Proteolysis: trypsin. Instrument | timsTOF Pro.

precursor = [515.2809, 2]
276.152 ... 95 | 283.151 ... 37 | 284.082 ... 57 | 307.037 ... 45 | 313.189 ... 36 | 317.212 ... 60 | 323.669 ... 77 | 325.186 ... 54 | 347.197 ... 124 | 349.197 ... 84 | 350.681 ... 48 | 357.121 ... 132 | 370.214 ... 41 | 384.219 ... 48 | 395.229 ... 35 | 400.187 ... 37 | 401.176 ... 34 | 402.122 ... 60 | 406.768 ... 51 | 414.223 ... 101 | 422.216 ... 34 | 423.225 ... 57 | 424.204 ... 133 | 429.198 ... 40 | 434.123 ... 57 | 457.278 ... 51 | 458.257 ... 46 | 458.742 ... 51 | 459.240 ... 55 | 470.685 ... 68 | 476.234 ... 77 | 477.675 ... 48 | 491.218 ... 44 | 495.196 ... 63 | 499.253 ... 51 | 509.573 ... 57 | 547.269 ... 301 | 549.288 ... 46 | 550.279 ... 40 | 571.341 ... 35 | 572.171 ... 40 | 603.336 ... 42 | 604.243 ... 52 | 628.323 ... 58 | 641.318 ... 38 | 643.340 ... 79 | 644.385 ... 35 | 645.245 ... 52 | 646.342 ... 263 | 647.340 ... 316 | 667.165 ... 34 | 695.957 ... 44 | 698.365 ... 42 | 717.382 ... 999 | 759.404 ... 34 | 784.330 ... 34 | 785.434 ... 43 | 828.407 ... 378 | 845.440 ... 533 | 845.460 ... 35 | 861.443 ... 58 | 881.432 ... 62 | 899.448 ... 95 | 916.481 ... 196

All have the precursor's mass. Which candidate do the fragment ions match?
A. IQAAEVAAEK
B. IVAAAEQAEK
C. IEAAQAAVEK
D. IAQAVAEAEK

Final answer: D, IAQAVAEAEK. Per candidate, the matched b and y ions number 9 for A, 4 for B, 3 for C and 13 for D.

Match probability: 99%
Fragment annotation: y2 (276.152), y3 (347.197), y4 (476.234), y5 (547.269), y6 (646.342), y6++ (323.669), y7 (717.382), y8 (845.440), y8++ (423.225), y9 (916.481), y9++ (458.742), b3 (313.189), b4 (384.219), y6-H2O (628.323), y7-NH3++ (350.681), y8-NH3 (828.407), y8-H2O++ (414.223), y9-NH3 (899.448), y9++ 13C (459.240)